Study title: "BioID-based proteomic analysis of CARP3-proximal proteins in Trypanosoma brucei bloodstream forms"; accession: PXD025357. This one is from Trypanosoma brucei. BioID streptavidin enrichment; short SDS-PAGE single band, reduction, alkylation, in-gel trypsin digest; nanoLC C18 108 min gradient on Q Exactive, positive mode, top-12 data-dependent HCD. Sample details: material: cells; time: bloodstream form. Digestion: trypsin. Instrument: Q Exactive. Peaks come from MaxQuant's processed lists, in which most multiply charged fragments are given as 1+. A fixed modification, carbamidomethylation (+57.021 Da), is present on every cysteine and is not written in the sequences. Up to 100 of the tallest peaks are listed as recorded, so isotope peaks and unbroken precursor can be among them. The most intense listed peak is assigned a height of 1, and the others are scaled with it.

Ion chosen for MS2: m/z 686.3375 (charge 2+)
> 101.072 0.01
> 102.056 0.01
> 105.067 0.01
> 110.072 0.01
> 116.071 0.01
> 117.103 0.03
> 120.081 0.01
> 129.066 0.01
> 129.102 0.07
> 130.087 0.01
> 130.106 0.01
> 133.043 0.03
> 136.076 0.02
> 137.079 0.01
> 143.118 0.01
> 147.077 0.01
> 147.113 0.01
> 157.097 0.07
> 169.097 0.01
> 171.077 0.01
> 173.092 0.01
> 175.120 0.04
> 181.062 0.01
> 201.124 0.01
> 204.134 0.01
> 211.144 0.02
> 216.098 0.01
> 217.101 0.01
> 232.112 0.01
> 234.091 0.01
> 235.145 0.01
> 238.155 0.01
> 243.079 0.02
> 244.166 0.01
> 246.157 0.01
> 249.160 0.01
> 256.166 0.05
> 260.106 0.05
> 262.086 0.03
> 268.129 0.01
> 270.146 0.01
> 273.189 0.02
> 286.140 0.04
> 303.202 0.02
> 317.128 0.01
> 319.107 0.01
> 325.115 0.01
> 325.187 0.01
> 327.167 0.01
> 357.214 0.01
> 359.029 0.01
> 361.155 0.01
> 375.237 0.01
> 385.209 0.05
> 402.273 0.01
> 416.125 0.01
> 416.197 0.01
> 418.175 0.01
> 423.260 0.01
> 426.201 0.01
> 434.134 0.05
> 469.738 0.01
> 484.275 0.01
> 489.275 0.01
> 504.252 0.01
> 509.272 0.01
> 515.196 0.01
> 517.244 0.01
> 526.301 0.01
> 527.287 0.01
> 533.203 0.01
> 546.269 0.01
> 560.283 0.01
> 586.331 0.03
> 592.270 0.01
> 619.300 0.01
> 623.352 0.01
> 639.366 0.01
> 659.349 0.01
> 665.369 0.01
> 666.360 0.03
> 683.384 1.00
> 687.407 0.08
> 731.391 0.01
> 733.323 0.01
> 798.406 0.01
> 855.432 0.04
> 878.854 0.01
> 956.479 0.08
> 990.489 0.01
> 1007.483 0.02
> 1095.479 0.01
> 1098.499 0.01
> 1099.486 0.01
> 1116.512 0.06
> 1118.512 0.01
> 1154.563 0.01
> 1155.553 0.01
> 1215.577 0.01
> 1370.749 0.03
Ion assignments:
m/z 129.102: a2
m/z 130.106: a2 isotope
m/z 133.043: imm(C(cam))
m/z 157.097: b2
m/z 175.120: y1
m/z 201.124: int TV
m/z 216.098: int NT
m/z 232.112: int VC-CO
m/z 234.091: int CT-CO
m/z 238.155: b3-H2O
m/z 256.166: b3
m/z 260.106: int VC
m/z 262.086: int CT
m/z 319.107: int CTG
m/z 361.155: int VCT
m/z 375.237: y3
m/z 416.197: b4
m/z 418.175: int VCTG
m/z 434.134: int CTGD
m/z 469.738: y9-H2O++
m/z 489.275: y4
m/z 509.272: int PPNTV
m/z 517.244: b5
m/z 586.331: y5
m/z 665.369: y6-H2O
m/z 666.360: y6-NH3
m/z 683.384: y6
m/z 798.406: y7
m/z 855.432: y8
m/z 956.479: y9
m/z 1098.499: b11
m/z 1099.486: y10-NH3
m/z 1116.512: y10
m/z 1215.577: y11
Hits: {"GVVCTGDPPNTVR": 0.99}
Modifications: only the fixed ones
Theoretical neutral mass: 1370.6612 Da
Share of listed intensity explained: 74%
Backbone bonds with an ion: 11 of 12
Protein: Ubiquitin-like 1-activating enzyme E1A (Tb09.211.3610, Q38DE8)
Protein positions: 304-316
Neutral mass: 1370.660 Da